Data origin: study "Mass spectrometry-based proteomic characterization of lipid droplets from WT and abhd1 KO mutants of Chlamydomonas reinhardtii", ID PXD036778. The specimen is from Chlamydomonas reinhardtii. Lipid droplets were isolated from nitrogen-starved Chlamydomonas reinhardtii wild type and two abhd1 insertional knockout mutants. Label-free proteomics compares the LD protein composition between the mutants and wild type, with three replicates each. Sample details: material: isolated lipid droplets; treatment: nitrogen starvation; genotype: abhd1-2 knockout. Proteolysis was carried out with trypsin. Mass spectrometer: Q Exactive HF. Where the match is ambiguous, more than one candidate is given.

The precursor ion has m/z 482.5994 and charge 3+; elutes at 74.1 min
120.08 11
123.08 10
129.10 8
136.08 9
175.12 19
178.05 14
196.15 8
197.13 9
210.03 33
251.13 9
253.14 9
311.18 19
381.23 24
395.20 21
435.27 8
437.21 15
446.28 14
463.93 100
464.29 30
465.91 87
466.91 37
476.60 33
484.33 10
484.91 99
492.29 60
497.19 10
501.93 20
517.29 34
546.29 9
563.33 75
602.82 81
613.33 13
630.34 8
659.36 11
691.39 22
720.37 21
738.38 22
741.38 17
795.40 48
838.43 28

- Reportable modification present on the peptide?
  No, none.

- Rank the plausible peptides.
  #1 QILREDGAAGFLR, confident, 99%

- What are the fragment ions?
    120.08 immonium F
  175.12 y1
  395.20 y8-NH3^2+
  435.27 y3
  476.60 precursor-H2O^3+
  492.29 y4
  546.29 y10^2+
  563.33 y5
  602.82 y11^2+
  691.39 y7
  738.38 b6-NH3
  795.40 b7-NH3

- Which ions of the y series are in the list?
  y1, y3, y4, y5, y7, y10 and y11.

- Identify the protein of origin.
  Mitochondrial carrier protein (CHLRE_02g092050v5, A0A2K3E177), residues 323 to 335.

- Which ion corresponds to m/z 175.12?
  Ion y1 is the peak at m/z 175.12: the last residue (R), charge 1+.